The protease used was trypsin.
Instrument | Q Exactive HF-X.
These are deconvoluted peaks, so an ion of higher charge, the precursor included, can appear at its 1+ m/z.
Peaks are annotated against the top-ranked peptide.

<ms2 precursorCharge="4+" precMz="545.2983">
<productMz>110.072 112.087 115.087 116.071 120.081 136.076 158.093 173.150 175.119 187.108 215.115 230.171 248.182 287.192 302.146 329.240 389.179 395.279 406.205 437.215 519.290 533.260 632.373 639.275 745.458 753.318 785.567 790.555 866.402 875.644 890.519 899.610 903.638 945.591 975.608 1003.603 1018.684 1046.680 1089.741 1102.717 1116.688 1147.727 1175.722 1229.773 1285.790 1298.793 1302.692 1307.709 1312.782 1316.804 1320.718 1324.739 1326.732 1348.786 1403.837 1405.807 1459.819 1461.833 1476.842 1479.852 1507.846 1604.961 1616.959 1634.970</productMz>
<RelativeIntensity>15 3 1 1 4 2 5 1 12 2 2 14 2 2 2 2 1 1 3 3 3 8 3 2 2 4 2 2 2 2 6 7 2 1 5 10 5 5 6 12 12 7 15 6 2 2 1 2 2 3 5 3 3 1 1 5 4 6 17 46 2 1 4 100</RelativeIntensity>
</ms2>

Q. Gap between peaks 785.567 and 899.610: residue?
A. Here the gap is 114.043, a match for asparagine (N) with its residue mass of 114.043.

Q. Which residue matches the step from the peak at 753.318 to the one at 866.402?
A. Taking the difference yields 113.084, in agreement with leucine or isoleucine (L/I), residue mass 113.084.

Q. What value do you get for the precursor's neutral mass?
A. (m/z − 1.00728) × 4 = 2177.164 Da.

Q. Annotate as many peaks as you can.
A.
ion	m/z
imm H	110.072
imm R-17	112.087
imm F	120.081
y1-17	158.093
y1	175.119
cleaved tag	230.171
b1	329.240
y3	437.215
y5	639.275
y6	753.318
b3	785.567
y7	866.402
b4	899.610
a5	1018.684
b5	1046.680
a6	1147.727
b6	1175.722
b7	1312.782

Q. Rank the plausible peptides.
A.
* [+229.1629]-VVK[+229.1629]NFEHLNSDFDR (prob. 99%)